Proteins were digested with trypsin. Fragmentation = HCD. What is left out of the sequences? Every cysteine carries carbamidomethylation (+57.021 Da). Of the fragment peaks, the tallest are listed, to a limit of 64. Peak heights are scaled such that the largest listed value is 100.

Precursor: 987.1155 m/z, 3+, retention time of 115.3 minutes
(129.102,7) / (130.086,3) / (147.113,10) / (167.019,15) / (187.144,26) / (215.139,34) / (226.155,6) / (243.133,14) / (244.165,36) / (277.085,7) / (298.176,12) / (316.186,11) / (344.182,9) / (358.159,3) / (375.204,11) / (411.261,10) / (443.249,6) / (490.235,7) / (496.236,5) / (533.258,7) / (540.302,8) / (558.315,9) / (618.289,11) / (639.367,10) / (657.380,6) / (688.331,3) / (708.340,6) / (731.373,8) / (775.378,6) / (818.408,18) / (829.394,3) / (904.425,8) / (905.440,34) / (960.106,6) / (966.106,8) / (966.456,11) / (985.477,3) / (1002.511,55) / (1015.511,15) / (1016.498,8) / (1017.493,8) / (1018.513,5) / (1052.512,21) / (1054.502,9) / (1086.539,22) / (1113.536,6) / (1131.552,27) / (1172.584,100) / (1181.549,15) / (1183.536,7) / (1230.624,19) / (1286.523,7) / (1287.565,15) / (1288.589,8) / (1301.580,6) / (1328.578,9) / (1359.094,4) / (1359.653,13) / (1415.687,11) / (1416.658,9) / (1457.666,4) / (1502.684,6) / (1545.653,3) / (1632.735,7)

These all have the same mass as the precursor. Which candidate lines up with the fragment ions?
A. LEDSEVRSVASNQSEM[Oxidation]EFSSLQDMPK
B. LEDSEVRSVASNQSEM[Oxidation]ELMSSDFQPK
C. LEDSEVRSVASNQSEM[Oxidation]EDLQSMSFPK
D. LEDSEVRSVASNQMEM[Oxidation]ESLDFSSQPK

Pick A, LEDSEVRSVASNQSEM[Oxidation]EFSSLQDMPK. A count of matched b and y ions gives 21 for A, 15 for B, 15 for C and 11 for D.

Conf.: confident
Peak assignments:
147.113  y1
244.165  y2
375.204  y3
490.235  y4
618.289  y5
731.373  y6
818.408  y7
905.440  y8
1052.512  y9
1181.549  y10
1328.578  y11
1301.580  y23^2
1359.094  y24^2
243.133  b2
358.159  b3
829.394  b7
1015.511  b9
1086.539  b10
1415.687  b13
708.340  b13^2
1502.684  b14
129.102  y1-H2O
130.086  y1-NH3
226.155  y2-H2O
215.139  a2